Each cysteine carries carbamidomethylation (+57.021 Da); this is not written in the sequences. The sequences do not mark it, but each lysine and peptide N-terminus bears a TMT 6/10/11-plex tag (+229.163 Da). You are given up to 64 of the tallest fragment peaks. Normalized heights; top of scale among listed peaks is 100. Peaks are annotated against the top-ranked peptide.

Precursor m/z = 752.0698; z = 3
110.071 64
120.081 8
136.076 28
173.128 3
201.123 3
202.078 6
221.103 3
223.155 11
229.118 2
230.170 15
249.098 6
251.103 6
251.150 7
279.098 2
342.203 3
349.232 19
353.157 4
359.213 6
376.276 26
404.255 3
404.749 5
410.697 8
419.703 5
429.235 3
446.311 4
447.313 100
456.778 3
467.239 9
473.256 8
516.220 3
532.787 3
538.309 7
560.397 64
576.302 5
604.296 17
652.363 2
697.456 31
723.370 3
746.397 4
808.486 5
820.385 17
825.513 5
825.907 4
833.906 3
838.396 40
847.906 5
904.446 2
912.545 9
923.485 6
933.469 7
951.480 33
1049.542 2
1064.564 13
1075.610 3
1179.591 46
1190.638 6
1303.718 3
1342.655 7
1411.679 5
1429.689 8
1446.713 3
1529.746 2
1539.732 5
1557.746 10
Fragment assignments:
imm(H)	110.071
imm(F)	120.081
imm(Y)	136.076
int SI-CO	173.128
int SI	201.123
y2-H2O²⁺	223.155
int LD	229.118
cleaved tag	230.170
int DY-CO	251.103
int HI	251.150
int DY	279.098
int ILD	342.203
b1	359.213
y1	376.276
int SILD	429.235
y6²⁺	456.778
b2	473.256
y7²⁺	538.309
a3	576.302
b3	604.296
y9²⁺	652.363
p-NH3³⁺	746.397
b5-H2O	820.385
b5	838.396
y6	912.545
a6	923.485
b6-H2O	933.469
b6	951.480
b7	1064.564
y7	1075.610
b8	1179.591
y8	1190.638
y9	1303.718
b9	1342.655
Putative peptide: ENMFSILDYAQHISK (0.99)
Chemical formula: C96[13C]8H162N22[15N]2O29S

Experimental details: The sample was sourced from Chryseobacterium sp. P567. The sample: strain: WX1; material: cells; time: 24 h; medium: doxycycline degradation medium. Peptides were produced with trypsin as the protease. Fragment spectra were generated by HCD and measured on Orbitrap Exploris 480.